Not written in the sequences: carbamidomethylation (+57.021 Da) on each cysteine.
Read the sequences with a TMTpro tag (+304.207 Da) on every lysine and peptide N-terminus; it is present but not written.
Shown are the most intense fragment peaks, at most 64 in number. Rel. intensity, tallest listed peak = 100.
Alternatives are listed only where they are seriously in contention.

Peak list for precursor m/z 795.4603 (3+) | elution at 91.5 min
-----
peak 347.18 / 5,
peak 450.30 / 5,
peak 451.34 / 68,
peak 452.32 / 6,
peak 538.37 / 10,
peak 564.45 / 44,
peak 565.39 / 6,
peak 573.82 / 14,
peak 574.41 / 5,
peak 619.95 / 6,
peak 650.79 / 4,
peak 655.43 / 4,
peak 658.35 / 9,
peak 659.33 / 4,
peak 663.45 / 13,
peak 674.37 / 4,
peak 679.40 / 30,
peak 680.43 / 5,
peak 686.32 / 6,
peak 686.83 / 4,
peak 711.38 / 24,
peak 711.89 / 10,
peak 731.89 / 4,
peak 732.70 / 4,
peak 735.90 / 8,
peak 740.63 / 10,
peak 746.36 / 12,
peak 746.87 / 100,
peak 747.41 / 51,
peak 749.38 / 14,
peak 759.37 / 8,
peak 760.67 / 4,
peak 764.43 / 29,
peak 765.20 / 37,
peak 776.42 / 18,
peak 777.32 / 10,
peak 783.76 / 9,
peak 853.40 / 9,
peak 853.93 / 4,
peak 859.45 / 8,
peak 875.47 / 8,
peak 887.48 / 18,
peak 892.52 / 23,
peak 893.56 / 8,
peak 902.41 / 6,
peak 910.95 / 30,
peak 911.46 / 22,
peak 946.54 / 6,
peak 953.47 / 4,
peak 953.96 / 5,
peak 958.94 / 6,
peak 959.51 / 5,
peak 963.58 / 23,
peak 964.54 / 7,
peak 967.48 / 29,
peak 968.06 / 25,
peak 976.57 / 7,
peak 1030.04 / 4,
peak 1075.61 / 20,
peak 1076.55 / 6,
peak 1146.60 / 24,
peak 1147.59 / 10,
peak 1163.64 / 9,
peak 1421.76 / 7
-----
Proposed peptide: WQ[+0.9840]RVQAFAGAASLELK
Assignment confidence: uncertain
Close rivals: WQR[+0.9840]VQAFAGAASLELK [uncertain]; WQRVQ[+0.9840]AFAGAASLELK [outside chance]
Protein: Putative membrane protein (KY5_5094c, A0A291QES8)
Protein positions: 94-109
Observed mass: 2383.359 Da
Explained peaks, taking the likeliest candidate: b11++ at 746.87, y1+ at 451.34, y2+ at 564.45, b14++ at 910.95, b15++ at 967.48, y9-NH3+ at 1146.60, b10++ at 711.38, y8-NH3+ at 1075.61, b3+ at 776.42, b3+ isotope at 777.32, y9-NH3+ isotope at 1147.59, y9+ at 1163.64, b3-NH3+ at 759.37, b4+ at 875.47, y8-NH3+ isotope at 1076.55, y2+ isotope at 565.39, y1+ isotope at 452.32, y6-H2O+ at 946.54, y3++ at 347.18

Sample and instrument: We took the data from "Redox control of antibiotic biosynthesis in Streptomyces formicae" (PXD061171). The biological material was derived from Streptomyces formicae. The sample: material: whole-cell biomass; medium: SFM agar; time: 5 days growth. The proteins had been digested by trypsin. MS/MS on Orbitrap Eclipse, fragmentation by CID. Fragment masses are of low resolution, good to about 0.5 m/z.